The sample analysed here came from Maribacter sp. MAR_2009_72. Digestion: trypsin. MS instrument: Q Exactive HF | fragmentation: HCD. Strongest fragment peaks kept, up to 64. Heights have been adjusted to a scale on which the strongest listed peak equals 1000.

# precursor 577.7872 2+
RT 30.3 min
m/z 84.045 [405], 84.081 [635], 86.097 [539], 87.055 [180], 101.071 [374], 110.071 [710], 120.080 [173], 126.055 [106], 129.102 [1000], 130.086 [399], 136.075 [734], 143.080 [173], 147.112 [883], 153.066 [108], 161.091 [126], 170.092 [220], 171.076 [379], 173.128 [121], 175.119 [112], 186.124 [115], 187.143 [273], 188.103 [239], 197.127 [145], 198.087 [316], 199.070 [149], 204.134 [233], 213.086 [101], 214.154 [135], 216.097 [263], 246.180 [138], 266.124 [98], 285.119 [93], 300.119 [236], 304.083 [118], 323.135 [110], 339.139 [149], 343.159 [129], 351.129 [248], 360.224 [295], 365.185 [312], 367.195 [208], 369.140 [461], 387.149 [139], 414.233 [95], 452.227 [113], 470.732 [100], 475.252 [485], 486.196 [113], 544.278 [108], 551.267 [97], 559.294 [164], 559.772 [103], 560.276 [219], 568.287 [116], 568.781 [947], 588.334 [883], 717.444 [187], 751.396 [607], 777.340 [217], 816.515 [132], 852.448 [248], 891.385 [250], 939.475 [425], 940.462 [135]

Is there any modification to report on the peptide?
No modifications to list.

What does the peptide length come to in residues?
The peptide has 10 residues.

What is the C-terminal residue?
Lysine (K)

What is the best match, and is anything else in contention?
QSSTYLDNVK - 99%

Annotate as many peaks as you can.
y1-H2O at 129.102, p-H2O(2+) at 568.781, y1 at 147.112, y5 at 588.334, immonium Y at 136.075, immonium K-NH3 at 84.081, y6 at 751.396, immonium L/I at 86.097, y4 at 475.252, y8 at 939.475, immonium Q-NH3 at 84.045, y1-NH3 at 130.086, a1 at 101.071, b2-H2O at 198.087, y3 at 360.224, b2 at 216.097, b8-H2O at 891.385, y7 at 852.448, a2 at 188.103, b7-H2O at 777.340, y6-H2O(2+) at 367.195, immonium N at 87.055, b2-NH3 at 199.070, b4-NH3 at 387.149, y2 at 246.180, int. LDN at 343.159, b3-H2O at 285.119

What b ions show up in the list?
b2.

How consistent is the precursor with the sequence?
The error is -1.4 ppm, given a calculated m/z of 577.7880.